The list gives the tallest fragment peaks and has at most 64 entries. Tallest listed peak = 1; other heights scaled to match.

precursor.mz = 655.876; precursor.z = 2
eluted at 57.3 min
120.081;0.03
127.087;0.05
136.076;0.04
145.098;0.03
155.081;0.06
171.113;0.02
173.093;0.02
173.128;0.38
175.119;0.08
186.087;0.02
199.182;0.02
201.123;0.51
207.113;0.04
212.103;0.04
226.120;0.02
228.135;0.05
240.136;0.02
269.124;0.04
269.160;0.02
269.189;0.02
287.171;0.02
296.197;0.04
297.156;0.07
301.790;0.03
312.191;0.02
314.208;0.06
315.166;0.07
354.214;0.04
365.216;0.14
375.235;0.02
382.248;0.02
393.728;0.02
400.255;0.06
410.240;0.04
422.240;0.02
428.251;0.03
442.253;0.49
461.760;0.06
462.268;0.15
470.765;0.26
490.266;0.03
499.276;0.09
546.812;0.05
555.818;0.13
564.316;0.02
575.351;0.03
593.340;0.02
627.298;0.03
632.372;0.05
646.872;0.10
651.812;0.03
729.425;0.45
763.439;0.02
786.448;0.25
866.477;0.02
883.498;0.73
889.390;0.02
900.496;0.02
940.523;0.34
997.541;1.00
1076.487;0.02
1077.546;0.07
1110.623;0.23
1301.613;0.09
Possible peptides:
1. SLLGGPGPGLSSLR: very strong, 99%
Molecular formula: C57H99N17O18
Calculated mass: 1309.7354 Da
Intensity explained: 88%
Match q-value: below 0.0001
From protein: RNA polymerase II subunit A C-terminal domain phosphatase (SMACR_08633, A0A8S8ZGJ3)
Measured neutral mass: 1309.737 Da
Order taken from the database: S1-L2, S12-L13
Ions assigned:
- 127.087: int(GP-28)
- 155.081: int(GP)
- 171.113: int(LG)
- 173.128: a2
- 175.119: y1
- 201.123: b2
- 212.103: int(GGP)
- 228.135: int(LGG)
- 269.124: int(GGPG)
- 296.197: b3-18
- 314.208: b3
- 365.216: y7(2+)
- 375.235: y3
- 393.728: y8(2+)
- 400.255: a5
- 410.240: b5-18
- 422.240: int(PGPGL)
- 428.251: b5
- 442.253: y9(2+)
- 461.760: y10-18(2+)
- 462.268: y4
- 470.765: y10(2+)
- 490.266: y11-18(2+)
- 499.276: y11(2+)
- 546.812: y12-18(2+)
- 555.818: y12(2+)
- 564.316: b7-18
- 575.351: y5
- 632.372: y6
- 646.872: p-18(2+)
- 729.425: y7
- 786.448: y8
- 866.477: y9-17
- 883.498: y9
- 940.523: y10
- 997.541: y11
- 1110.623: y12

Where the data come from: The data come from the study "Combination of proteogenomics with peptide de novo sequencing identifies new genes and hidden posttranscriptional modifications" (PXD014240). Taxonomy: Sordaria macrospora. Sample details: strain: R19027 (wild type); genotype: wild type; genome: PRJNA391581; material: mycelium; time: 7 days; medium: BMM liquid medium; method: trypsin digestion, pH 8. Protein digestion was performed with trypsin.